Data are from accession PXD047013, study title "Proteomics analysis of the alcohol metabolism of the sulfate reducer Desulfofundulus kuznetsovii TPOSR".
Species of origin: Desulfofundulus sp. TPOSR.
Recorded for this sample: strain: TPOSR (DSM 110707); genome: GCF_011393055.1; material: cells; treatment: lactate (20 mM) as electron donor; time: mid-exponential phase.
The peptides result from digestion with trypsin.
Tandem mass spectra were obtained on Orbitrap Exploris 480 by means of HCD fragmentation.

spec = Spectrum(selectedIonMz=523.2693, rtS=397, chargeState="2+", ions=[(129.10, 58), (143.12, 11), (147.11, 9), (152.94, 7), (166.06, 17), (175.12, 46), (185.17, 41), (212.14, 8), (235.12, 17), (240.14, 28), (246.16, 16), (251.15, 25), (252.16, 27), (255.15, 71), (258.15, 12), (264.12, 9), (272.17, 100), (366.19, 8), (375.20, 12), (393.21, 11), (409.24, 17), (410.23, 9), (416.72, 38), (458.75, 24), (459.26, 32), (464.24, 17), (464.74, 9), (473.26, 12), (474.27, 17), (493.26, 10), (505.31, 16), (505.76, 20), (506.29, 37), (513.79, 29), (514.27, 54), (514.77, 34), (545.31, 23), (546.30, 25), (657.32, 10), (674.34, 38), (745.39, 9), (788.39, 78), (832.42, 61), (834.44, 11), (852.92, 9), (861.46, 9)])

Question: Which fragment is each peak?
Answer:
175.12 → y1+ +R
246.16 → y2+ +A
375.20 → y3+ +E
474.27 → y4+ +V
545.31 → y5+ +A
674.34 → y6+ +E
788.39 → y7+ +N
458.75 → y8++ +K
258.15 → b2+ +EK
657.32 → y6-NH3+
240.14 → b2-H2O+

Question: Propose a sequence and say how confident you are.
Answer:
  EKNEAVEAR, 99%

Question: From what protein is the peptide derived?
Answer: Copper transport outer membrane protein, MctB (SAMN02745219_02225, A0A1M6I6Y3, Desulfofundulus thermosubterraneus), residues 56 to 64.

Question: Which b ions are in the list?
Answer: b2.